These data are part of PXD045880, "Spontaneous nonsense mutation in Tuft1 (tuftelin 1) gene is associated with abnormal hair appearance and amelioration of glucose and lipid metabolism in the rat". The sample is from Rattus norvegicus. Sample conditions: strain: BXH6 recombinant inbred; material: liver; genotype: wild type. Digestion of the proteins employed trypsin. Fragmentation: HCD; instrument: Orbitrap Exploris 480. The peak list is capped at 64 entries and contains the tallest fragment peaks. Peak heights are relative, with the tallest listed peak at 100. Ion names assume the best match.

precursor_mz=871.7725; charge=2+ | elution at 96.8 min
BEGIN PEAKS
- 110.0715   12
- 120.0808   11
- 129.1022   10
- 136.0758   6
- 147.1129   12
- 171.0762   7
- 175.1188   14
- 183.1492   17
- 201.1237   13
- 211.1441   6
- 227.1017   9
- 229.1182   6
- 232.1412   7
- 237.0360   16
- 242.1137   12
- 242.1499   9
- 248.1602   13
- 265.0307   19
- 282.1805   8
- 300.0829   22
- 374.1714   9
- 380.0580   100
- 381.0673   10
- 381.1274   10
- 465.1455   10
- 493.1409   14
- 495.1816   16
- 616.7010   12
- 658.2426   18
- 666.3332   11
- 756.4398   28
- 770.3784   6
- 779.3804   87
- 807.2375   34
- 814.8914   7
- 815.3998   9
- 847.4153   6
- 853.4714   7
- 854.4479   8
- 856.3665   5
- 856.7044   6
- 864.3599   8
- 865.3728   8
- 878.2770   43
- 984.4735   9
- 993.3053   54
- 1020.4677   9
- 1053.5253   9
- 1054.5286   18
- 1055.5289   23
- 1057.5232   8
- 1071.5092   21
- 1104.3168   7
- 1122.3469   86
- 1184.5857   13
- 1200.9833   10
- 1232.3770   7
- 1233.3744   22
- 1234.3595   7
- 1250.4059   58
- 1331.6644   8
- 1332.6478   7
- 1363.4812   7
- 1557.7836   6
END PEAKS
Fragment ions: 175.1188: y1 +R; 232.1412: y2 +G; 495.1816: y4 +NC[Methylthio]; 658.2426: y5 +Y; 807.2375: y6 +C[Methylthio]; 878.2770: y7 +A; 993.3053: y8 +D; 1122.3469: y9 +E; 1250.4059: y10 +Q; 1363.4812: y11 +L; 265.0307: b2 +DC[Methylthio]; 380.0580: b3 +D; 493.1409: b4 +L; 1233.3744: y10-NH3; 616.7010: y10-H2O++; 237.0360: a2; 465.1455: a4; 201.1237: internal DL-CO; 229.1182: internal DL; 242.1499: internal LQ; 136.0758: immonium Y
First choice: DC[Methylthio]DLQEDAC[Methylthio]YNC[Methylthio]GR, probability 0.99
Modifications: methylthio (MMTS) blocking on C2, methylthio (MMTS) blocking on C9 and methylthio (MMTS) blocking on C12
Elemental formula: C64H99N19O26S6
Theoretical neutral mass: 1741.5333 Da
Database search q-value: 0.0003
Source protein: CCHC-type zinc finger nucleic acid binding protein (Cnbp, P62634)
Species: Rattus norvegicus
Precursor neutral mass: 1741.530 Da
Residues the ladder does not order: D1-C2, N11-C12